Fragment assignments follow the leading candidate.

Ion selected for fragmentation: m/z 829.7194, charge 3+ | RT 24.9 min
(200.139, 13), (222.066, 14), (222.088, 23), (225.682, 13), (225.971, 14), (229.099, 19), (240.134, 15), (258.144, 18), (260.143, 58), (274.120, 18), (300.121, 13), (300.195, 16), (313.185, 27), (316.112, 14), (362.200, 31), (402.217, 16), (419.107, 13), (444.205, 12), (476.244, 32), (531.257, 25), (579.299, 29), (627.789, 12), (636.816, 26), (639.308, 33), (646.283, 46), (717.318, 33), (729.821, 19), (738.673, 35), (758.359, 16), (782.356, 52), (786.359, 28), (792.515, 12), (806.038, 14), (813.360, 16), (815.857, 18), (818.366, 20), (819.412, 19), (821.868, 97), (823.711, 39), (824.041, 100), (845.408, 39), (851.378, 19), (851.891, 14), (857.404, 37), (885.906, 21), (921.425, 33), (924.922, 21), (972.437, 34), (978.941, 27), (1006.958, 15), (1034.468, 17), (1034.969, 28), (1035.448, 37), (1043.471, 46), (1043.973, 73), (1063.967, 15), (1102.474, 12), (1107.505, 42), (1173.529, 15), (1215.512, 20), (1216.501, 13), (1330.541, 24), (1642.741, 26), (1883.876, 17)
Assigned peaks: {"y(3)+ +SQK": 362.200, "y(4)+ +N": 476.244, "y(5)+ +Y": 639.308, "y(6)+ +F": 786.359, "y(7)+ +A": 857.404, "y(8)+ +D": 972.437, "y(10)+ +NE": 1215.512, "y(11)+ +D": 1330.541, "y(12)++ +K": 729.821, "y(14)+ +PS": 1642.741, "y(14)++": 821.868, "y(15)++ +K": 885.906, "y(16)++ +A": 921.425, "y(17)++ +D": 978.941, "y(18)++ +E": 1043.471, "y(19)++ +K": 1107.505, "y(19)+++": 738.673, "y(20)+++ +M": 782.356, "y(21)+++ +A": 806.038, "b(3)+ +AAM": 274.120, "b(4)+ +K": 402.217, "b(5)+ +E": 531.257, "b(6)+ +D": 646.283, "b(7)+ +A": 717.318, "b(8)+ +K": 845.408, "b(11)++ +PSK": 579.299, "b(12)++ +D": 636.816, "b(14)++ +NE": 758.359, "b(15)++ +D": 815.857, "b(16)++ +A": 851.378, "b(17)++ +F": 924.922, "y(2)-NH3+": 258.144, "y(14)-NH3++": 813.360, "y(18)-H2O++": 1034.468, "y(18)-NH3++": 1034.969, "p-H2O+++": 823.711, "p-NH3+++": 824.041, "internal-AK": 200.139, "internal-MK": 260.143, "internal-KPS": 313.185, "internal-EDA": 316.112, "internal-KEDA": 444.205, "y(18)++ iso1": 1043.973}
Interpretation: AAMKEDAKPSKDNEDAFYNSQK
Estimated confidence: 99%
Modifications: none; Elemental formula: C105H163N29O39S; Error: -0.8 ppm; Bond coverage: 17 of 21; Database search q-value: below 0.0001; Organism: Homo sapiens; Observed mass: 2486.136 Da; Residues the ladder does not order: P9-S10, N13-E14, S20-K22

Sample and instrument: The sample material stems from Homo sapiens. Sample details: strain: HEK293; material: cell lysate; extract: GFP-Trap affinity pull-down. Protein cleavage by trypsin. Instrument: Q Exactive HF-X; fragmentation: HCD.